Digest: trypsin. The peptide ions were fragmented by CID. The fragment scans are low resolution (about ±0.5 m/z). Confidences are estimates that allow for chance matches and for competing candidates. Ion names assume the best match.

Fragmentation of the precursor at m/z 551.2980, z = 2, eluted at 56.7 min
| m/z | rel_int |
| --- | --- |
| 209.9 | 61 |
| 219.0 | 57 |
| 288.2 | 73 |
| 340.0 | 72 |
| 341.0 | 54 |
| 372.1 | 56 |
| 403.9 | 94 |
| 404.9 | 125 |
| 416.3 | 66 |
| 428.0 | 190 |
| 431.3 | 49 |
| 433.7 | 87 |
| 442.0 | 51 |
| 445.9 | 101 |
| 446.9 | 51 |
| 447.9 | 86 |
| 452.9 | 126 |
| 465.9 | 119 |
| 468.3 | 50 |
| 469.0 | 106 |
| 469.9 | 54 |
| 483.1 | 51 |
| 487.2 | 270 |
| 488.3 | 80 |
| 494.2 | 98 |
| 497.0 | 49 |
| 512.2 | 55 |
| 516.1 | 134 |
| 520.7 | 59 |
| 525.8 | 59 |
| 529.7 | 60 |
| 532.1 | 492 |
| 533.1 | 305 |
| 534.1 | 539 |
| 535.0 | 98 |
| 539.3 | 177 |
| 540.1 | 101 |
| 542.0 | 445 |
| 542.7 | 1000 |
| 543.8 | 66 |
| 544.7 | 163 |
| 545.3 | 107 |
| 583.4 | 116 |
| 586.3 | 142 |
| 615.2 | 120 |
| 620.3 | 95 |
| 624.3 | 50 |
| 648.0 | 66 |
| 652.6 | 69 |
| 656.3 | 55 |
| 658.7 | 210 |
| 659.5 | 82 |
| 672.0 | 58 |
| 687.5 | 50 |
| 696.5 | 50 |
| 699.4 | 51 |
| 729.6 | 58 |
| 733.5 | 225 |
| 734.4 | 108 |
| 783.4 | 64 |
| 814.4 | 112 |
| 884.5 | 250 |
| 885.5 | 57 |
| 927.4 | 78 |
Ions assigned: 288.2 y2 +LR, 416.3 y3 +Q, 487.2 y4 +A, 586.3 y5 +V, 699.4 y6 +L, 814.4 y7 +D, 516.1 b5, 615.2 b6 +V, 927.4 b9 +AQL, 542.7 precursor-H2O++, 488.3 y4 isotope
Best candidate: DATDLVAQLR
Reliability: 0.99
PTMs: none
Molecular formula: C46H80N14O17
Theoretical neutral mass: 1100.5826 Da
Precursor error: -1.0 ppm
Intensity explained: 26%
Bonds covered: 7 of 9
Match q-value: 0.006